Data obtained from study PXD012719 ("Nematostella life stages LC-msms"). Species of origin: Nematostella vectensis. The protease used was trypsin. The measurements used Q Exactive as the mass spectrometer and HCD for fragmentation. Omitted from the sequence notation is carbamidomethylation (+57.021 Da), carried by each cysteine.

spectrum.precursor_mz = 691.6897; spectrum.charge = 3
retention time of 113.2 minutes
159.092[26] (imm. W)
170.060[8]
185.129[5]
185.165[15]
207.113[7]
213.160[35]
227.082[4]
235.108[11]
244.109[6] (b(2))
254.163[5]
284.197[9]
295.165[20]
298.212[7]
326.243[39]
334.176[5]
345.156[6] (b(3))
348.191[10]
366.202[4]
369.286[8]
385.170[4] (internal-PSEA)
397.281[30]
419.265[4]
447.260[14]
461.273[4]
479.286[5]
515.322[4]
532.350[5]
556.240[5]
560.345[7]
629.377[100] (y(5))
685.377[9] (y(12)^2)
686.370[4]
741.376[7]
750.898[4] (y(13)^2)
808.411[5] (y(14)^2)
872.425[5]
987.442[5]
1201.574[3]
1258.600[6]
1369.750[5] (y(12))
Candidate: WGTLDMPSEALKDPRPLF
Match confidence: probable
Elemental formula: C95H145N23O27S
Calculated mass: 2072.0401 Da
Precursor error: +3.5 ppm
Bond coverage: 6 of 17
Protein: Anoctamin (NEMVEDRAFT_v1g244207, A7SBX8)
Specificity: one end was not made by the enzyme
Order not fixed by the main ion series: W1-G2, P7-D13, P14-F18